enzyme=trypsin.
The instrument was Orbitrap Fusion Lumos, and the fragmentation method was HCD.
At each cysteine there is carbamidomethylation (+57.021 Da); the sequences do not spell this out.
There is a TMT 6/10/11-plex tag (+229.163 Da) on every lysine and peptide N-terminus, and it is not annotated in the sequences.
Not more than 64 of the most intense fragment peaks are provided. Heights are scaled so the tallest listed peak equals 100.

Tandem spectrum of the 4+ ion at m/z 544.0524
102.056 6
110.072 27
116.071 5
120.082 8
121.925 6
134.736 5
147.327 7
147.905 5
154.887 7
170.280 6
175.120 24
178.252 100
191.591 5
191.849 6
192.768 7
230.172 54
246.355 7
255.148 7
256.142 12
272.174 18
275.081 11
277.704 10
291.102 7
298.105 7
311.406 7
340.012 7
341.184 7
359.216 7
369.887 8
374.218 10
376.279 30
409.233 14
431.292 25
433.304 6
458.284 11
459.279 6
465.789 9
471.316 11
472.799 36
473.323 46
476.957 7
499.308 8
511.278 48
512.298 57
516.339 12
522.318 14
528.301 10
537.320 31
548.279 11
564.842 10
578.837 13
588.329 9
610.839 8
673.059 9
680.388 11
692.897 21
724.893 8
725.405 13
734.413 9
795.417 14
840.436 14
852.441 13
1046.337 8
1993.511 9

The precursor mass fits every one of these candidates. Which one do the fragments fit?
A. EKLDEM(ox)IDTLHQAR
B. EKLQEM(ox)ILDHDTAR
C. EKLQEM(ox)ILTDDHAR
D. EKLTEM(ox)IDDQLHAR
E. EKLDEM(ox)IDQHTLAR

Pick A, EKLDEM(ox)IDTLHQAR. Count of matched b and y ions: 11 for A, 2 for B, 2 for C, 2 for D and 8 for E.

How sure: secure, 99%
Fragment ions: 102.056 E immonium, 110.072 H immonium, 175.120 y1, 230.172 cleaved tag, 256.142 y4++, 359.216 b1, 374.218 y3, 472.799 b4++, 511.278 y4, 537.320 b5++, 610.839 b6++, 724.893 b8++, 725.405 y6, 840.436 y7